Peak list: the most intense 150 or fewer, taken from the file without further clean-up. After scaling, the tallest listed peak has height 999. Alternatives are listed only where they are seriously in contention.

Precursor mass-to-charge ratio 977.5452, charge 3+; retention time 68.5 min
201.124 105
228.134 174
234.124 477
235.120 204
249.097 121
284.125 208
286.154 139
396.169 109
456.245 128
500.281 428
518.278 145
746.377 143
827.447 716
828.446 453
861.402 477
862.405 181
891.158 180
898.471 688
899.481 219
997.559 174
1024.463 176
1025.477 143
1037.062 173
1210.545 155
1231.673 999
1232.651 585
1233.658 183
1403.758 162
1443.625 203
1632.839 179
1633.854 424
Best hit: NFKQDLINLLVTQATPHVAPVMPLDR, probability 90%
Modifications: none
Precursor mass error: +9.9 ppm
Bonds covered: 9 of 25
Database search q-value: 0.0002
Species: Mus musculus
Marked peaks: 201.124 int VT; 228.134 int IN; 234.124 a2; 235.120 int PH; 456.245 int DLIN; 500.281 y4; 518.278 b4; 746.377 b6; 827.447 y7; 828.446 y7 13C; 898.471 y8; 899.481 y8 13C; 997.559 y9; 1231.673 y11; 1403.758 y13; 1632.839 y15

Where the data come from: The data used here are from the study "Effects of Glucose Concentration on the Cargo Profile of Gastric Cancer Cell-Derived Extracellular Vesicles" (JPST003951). The sample originates from Mus musculus. Sample details: strain: GAN-KP gastric cancer cells; material: extracellular vesicles from conditioned medium. Proteins were proteolysed with trypsin. Which instrument? Q Exactive.